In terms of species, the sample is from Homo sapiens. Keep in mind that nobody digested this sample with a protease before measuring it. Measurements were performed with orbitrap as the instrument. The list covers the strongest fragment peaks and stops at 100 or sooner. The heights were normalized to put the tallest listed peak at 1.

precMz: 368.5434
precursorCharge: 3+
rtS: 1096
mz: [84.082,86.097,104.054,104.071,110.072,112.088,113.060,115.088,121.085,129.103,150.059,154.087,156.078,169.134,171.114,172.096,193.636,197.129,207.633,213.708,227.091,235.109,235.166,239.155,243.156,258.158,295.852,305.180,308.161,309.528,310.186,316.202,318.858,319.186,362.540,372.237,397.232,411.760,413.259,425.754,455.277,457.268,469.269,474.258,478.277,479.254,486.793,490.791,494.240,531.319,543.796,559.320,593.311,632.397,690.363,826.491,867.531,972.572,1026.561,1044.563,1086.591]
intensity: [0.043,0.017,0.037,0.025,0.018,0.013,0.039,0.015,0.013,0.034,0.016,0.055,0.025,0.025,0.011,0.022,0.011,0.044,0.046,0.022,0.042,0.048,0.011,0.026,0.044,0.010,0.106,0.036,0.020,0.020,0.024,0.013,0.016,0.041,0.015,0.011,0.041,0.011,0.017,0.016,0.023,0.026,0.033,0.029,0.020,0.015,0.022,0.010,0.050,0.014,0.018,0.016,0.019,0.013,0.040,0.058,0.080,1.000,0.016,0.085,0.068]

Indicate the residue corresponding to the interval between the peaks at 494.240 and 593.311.
The gap comes to 99.071. The residue that fits is valine (V), residue mass 99.068.

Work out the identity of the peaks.
- 104.05: M immonium
- 112.09: R-NH3 immonium
- 150.06: y1
- 207.63: b3(2+)
- 258.16: b2
- 362.54: prec-H2O(3+)
- 397.23: b3-NH3
- 425.75: b7-NH3(2+)
- 469.27: b8-NH3(2+)
- 474.26: y8(2+)
- 494.24: y4
- 593.31: y5
- 690.36: y6
- 867.53: b7

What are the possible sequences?
  RTRPVTRSM: 99%

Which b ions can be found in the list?
b2, b3 and b7.

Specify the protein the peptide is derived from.
Zinc finger C3HC-type protein 1 (ZC3HC1, Q86WB0), residues 374 to 382.

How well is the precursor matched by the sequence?
The calculated m/z equals 368.5416; accordingly, the error equals +4.9 ppm.

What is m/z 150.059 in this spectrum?
The identity of the m/z 150.059 peak is y1: the last residue (M), charge 1+.